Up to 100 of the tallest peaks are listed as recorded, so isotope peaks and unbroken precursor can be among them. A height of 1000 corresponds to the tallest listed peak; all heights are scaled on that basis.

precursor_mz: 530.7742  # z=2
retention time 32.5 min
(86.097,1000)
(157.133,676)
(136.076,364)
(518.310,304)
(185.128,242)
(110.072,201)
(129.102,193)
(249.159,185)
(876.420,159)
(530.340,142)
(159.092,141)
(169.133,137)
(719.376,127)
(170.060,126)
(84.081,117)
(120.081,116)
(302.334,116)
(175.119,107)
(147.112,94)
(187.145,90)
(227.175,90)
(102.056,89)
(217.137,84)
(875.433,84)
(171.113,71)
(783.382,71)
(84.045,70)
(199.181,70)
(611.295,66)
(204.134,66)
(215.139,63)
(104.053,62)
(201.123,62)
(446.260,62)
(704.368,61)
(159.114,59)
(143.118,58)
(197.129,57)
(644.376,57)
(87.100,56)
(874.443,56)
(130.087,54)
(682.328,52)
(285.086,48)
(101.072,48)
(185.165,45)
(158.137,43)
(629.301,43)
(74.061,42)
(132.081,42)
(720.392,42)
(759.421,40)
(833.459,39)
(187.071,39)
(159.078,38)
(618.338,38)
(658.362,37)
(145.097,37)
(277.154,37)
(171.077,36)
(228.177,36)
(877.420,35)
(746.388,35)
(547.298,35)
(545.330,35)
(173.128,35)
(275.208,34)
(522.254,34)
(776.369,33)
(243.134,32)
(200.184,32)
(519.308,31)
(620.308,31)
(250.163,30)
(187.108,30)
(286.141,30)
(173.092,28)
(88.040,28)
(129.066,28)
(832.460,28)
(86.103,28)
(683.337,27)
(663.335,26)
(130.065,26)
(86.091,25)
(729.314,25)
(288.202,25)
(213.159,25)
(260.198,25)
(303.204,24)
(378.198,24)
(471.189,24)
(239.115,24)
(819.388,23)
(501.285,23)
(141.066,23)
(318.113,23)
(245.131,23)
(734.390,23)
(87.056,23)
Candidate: ALGDADPFVR, 0.98
Modifications: none; Monoisotopic mass: 1059.5349 Da; Precursor error: -1.0 ppm; Matched intensity: 36%; Bonds covered: 4 of 9; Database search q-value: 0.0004
Fragment ions:
immonium L/I 86.097
immonium L/I isotope 87.100
immonium D 88.040
immonium F 120.081
a2 157.133
a2 isotope 158.137
y1 175.119
b2 185.128
int(LGD) 286.141
y4-NH3 501.285
y4 518.310
y6 704.368
y8 876.420
y8 isotope 877.420

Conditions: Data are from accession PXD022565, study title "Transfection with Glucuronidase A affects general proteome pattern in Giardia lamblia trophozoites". Source organism: Giardia duodenalis assemblage B. Experimental condition: strain: WBC6; material: trophozoites; genotype: wild type (untransfected); medium: modified TYI-S-33. Proteolytic enzyme: trypsin. Instrument: Q Exactive HF (fragmentation by HCD).